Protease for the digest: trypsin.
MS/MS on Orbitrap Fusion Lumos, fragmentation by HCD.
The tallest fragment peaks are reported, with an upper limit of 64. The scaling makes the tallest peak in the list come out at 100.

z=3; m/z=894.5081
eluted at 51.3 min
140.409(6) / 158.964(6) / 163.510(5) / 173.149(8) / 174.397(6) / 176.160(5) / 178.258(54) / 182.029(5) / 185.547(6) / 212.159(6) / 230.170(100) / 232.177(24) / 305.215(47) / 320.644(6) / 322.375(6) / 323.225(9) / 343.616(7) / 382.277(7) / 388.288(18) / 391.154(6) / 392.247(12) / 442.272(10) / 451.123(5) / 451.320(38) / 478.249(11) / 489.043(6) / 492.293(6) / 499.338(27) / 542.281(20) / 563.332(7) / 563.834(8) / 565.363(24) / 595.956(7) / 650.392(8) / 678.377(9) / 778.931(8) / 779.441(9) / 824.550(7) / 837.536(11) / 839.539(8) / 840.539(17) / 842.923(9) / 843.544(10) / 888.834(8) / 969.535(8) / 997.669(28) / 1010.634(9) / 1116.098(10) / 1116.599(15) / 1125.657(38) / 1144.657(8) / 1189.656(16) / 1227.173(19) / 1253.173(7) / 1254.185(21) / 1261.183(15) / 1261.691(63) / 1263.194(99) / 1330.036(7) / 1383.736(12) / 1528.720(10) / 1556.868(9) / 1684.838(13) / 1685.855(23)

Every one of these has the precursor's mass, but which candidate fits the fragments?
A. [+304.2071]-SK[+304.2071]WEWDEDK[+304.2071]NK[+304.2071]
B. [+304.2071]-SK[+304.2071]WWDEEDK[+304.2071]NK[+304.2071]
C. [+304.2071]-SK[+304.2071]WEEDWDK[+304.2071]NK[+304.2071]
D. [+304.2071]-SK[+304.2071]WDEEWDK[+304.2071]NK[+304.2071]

[+304.2071]-SK[+304.2071]WDEEWDK[+304.2071]NK[+304.2071], listed as D. b and y ions matched: 10 for A, 10 for B, 11 for C and 15 for D.

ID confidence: 0.99
Fragment matches:
intact tag 305.215
y(1) 451.320
b(4) 1125.657
y(3) 997.669
y(3)²⁺ 499.338
y(2) 565.363
b(8) 13C 1685.855
b(10)²⁺ 13C 1116.599
b(8) 1684.838
b(6) 1383.736
b(1) 392.247
b(10)²⁺ 1116.098
b(8)²⁺ 842.923
b(3) 1010.634
y(7) 1556.868
parent-NH3³⁺ 888.834
b(4)²⁺ 13C 563.834
y(7)²⁺ 778.931
b(4)²⁺ 563.332
b(2) 824.550